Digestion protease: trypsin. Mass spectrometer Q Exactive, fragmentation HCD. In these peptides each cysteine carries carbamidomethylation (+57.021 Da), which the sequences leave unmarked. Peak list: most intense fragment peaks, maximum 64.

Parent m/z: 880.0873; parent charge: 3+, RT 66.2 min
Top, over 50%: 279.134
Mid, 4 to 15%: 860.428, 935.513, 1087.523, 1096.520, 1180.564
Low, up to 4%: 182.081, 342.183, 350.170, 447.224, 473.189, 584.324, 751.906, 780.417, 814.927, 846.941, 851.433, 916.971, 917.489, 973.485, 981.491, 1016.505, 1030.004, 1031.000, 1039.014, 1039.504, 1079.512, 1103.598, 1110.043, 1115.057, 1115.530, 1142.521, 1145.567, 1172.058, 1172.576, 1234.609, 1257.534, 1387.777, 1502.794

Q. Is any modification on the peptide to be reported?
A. Yes. Mods: a diglycine remnant of ubiquitin on K4.

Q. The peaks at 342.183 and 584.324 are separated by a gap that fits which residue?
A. The gap amounts to 242.141; the matching residue is lysine (K) with a diglycine remnant of ubiquitin at residue mass 242.138.

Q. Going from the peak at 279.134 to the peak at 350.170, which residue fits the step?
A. The gap is 71.036, which matches alanine (A), residue mass 71.037.

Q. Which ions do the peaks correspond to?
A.
182.08 → y_1
279.13 → y_2
350.17 → y_3
447.22 → y_4
342.18 → b_3
584.32 → b_4
935.51 → b_7
1387.78 → b_11
1502.79 → b_12
751.91 → b_12^2
780.42 → b_13^2
860.43 → b_14^2
916.97 → b_15^2
981.49 → b_16^2
1039.01 → b_17^2
1096.52 → b_18^2
1180.56 → b_20^2
851.43 → b_14-H2O^2
1030.00 → b_17-H2O^2
1087.52 → b_18-H2O^2
1172.06 → b_20-NH3^2
473.19 → internal-IEDD

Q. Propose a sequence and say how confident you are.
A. MPLK(gg)TLHPLLEDGCIEDDPAPY - near certain, 98%

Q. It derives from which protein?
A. E3 ubiquitin-protein ligase RNF213 (Rnf213, E9Q555), residues 2816 to 2837.